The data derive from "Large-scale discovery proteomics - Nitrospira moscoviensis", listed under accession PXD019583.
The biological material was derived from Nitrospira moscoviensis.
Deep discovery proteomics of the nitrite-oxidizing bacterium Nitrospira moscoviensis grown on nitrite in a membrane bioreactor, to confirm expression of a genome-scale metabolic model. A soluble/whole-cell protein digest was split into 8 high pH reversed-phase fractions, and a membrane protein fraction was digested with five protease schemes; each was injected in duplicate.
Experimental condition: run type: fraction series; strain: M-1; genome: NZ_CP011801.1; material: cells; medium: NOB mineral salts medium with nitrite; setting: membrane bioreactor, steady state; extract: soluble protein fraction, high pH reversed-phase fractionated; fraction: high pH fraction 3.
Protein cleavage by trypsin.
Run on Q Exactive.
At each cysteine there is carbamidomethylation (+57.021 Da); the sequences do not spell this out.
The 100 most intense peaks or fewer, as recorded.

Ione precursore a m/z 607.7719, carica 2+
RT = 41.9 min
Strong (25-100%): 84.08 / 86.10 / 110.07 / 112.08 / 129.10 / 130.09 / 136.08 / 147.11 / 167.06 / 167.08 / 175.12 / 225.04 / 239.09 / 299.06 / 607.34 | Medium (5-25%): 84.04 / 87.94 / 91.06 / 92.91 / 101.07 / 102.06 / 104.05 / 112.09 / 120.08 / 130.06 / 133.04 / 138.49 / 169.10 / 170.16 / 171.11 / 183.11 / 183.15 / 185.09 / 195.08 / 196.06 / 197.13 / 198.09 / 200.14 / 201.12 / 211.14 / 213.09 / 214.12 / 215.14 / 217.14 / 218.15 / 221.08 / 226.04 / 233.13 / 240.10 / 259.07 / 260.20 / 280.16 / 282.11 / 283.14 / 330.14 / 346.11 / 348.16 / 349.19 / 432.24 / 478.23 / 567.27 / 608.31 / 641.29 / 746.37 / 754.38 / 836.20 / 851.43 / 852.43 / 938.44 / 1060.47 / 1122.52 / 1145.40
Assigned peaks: y1 = 147.11, y2 = 218.15, y3 = 349.19, y4 = 478.23, y5 = 641.29, y6 = 754.38, y7 = 851.43, y8 = 938.44, y1-H2O = 129.10, y1-NH3 = 130.09, y2-H2O = 200.14, y2-NH3 = 201.12, b2-CH4SO = 213.09, b2-H2O = 259.07, b3-H2O = 346.11, a1 = 102.06, immonium E-H2O = 84.04, immonium K-NH3 = 84.08, immonium L/I = 86.10, immonium M = 104.05, immonium Y = 136.08, y7+i = 852.43
Best match: EM(+15.99)SPLYEMAK
ID confidence: very strong
PTMs: oxidation on M2; Explained intensity: 42%; Backbone bonds with an ion: 8 of 9; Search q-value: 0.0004; From protein: Cysteine desulfurase IscS (iscS, A0A0K2GIC1); Residues: 383-392; Precursor neutral mass: 1213.529 Da